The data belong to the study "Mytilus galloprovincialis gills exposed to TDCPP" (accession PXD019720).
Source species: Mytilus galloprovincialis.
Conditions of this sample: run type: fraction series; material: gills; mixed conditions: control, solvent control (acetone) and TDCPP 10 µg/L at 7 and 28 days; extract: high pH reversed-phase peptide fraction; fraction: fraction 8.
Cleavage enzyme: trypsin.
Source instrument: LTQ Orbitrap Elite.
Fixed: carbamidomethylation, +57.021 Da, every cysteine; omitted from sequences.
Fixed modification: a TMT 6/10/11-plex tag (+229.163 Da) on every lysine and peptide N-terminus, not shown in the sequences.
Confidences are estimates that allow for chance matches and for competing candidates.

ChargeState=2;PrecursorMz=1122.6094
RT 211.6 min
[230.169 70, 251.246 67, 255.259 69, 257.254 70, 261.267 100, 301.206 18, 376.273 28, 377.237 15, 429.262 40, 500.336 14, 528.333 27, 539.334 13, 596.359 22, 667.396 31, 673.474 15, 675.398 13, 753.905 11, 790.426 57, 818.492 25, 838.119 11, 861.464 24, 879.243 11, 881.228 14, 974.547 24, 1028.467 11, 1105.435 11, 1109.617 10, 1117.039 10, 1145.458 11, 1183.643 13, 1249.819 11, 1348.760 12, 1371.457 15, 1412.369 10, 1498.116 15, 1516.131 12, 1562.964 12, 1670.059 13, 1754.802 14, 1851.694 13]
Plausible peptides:
#1 AQVFDALSSMANIAGYK	0.99
Mods: only the fixed ones
Monoisotopic mass: 2243.2026 Da
Error: +0.7 ppm
Cleavages seen: 11 of 16
Species: Mytilus galloprovincialis
Order not fixed by the main ion series: S8-I13
Fragment matches:
230.169,cleaved tag
301.206,b1
376.273,y1
429.262,b2
500.336,a3
528.333,b3
539.334,y2
596.359,y3
667.396,y4
675.398,b4
790.426,b5
861.464,b6
974.547,b7